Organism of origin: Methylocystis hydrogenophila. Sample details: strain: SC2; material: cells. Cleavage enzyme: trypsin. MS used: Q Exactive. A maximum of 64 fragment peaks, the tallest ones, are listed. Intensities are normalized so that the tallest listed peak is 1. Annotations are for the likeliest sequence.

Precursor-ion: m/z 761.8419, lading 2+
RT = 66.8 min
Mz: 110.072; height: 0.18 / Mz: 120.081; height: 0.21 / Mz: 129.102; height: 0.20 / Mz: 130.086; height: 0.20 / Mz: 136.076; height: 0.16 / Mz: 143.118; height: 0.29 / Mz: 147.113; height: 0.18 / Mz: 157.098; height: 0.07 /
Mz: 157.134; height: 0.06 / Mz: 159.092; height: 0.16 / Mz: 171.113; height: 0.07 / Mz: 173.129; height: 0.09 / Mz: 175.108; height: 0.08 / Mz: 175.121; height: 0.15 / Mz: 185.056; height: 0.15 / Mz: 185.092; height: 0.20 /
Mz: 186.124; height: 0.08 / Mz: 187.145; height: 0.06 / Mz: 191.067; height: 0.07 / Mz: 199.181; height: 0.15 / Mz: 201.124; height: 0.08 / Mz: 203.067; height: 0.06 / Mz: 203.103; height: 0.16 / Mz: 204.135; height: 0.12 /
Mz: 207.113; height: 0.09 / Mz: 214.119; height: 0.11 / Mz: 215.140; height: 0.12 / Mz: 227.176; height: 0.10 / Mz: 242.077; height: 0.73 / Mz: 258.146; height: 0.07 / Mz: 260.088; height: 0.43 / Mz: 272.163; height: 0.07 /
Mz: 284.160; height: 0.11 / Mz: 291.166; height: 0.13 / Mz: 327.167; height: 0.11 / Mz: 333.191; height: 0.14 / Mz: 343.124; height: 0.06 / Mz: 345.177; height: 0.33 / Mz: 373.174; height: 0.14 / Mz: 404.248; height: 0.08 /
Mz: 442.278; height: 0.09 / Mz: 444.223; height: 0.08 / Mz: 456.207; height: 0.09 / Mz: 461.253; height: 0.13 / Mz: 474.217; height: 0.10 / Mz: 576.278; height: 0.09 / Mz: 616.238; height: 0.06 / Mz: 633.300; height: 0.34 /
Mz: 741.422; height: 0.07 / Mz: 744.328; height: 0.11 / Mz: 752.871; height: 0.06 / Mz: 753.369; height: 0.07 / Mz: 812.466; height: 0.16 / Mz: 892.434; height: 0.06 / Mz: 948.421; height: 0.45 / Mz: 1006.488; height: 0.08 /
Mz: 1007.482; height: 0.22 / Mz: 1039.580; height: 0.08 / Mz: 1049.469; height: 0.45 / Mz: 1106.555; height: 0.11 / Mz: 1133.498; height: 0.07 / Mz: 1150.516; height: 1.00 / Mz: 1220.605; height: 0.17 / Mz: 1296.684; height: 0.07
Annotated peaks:
ion	m/z
y1-H2O	129.102
y1-NH3	130.086
int GI-CO	143.118
y1	147.113
imm(W)	159.092
int GI	171.113
int TT-CO	175.108
b2-H2O	185.056
int TT-H2O	185.092
int IT-CO	187.145
b2	203.067
int TT	203.103
int IT	215.140
b3-H2O	242.077
int SGI	258.146
b3	260.088
y2	333.191
a4	345.177
b4	373.174
y3-NH3	444.223
b5-H2O	456.207
y3	461.253
b5	474.217
y4	576.278
y5	633.300
y6-H2O	744.328
y7	948.421
y8	1049.469
y9-NH3	1133.498
y9	1150.516
Top hit: DSGITTWEGDQWK - 0.99
PTMs: none
Molecular formula: C67H95N17O24
Matched intensity: 65%
Bond coverage: 10 of 12
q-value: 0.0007